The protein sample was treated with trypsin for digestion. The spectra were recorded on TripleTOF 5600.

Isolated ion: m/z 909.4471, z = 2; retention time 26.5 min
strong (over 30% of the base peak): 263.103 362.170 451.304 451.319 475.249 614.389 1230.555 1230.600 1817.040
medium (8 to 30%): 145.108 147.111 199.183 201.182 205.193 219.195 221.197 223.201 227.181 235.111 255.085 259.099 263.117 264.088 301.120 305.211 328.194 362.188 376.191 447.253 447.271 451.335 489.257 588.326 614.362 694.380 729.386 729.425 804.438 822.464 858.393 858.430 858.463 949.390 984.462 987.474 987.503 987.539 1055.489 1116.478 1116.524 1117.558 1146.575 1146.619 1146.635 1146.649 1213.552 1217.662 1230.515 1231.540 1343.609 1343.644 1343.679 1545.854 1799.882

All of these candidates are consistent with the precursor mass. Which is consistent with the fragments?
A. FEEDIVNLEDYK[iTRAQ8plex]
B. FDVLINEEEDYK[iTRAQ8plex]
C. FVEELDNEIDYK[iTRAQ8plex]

Chosen: B (FDVLINEEEDYK[iTRAQ8plex]). A count of matched b and y ions gives 3 for A, 10 for B and 3 for C.

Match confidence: 0.99
Peaks accounted for: [(235.11, "a2"), (263.10, "b2"), (362.17, "b3"), (451.32, "y1"), (475.25, "b4"), (614.39, "y2"), (729.43, "y3"), (858.46, "y4"), (987.50, "y5"), (1116.52, "y6"), (1213.55, "y7-NH3"), (1230.60, "y7"), (1343.68, "y8")]